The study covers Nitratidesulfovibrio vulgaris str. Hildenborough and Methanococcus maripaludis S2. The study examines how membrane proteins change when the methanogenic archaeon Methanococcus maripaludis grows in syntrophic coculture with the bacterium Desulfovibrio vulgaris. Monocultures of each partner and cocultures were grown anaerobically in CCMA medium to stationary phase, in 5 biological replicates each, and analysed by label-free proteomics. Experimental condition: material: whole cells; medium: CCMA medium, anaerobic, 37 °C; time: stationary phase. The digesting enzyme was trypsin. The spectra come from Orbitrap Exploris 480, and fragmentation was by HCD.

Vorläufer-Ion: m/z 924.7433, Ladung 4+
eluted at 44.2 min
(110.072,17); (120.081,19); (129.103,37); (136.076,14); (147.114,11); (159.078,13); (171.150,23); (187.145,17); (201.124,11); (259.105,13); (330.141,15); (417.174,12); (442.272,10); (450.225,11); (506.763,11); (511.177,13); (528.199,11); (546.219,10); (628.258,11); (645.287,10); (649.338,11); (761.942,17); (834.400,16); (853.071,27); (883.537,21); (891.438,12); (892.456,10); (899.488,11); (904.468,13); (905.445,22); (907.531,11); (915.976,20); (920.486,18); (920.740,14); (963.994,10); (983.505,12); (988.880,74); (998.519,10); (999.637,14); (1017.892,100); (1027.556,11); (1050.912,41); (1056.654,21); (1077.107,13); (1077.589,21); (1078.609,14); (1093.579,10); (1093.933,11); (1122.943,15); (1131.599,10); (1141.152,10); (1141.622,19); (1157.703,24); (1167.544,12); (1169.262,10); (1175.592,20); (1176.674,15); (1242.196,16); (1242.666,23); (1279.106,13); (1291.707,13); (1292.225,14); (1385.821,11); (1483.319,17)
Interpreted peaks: 147.114 y_1; 999.637 y_9; 1056.654 y_10; 1157.703 y_11; 1385.821 y_13; 761.942 y_14^2; 1027.556 y_19^2; 1077.107 y_20^2; 1141.152 y_21^2; 1176.674 y_22^2; 1242.196 y_23^2; 1291.707 y_24^2; 988.880 y_28^3; 1017.892 y_29^3; 1050.912 y_30^3; 1093.933 y_31^3; 1122.943 y_32^3; 159.078 b_2; 330.141 b_4; 417.174 b_5; 546.219 b_6; 645.287 b_7; 129.103 y_1-18; 528.199 b_6-18; 628.258 b_7-17; 920.486 p-17^4; 201.124 int LS; 259.105 int SGN; 110.072 imm H; 920.740 p-17^4 iso1
Hits:
1. ASGNSEVSPGDIVMAKVETAMVHDITGPLSVNTLKK (highly likely)
Molecular formula: C158H267N43O54S2 | Calculated monoisotopic mass: 3694.8910 Da | Matched intensity: 54% | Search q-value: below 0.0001 | Species: Methanococcus maripaludis | Order taken from the database: A1-S2, G3-N4, P9-I12, E18-V22, D24-I25, P28-K35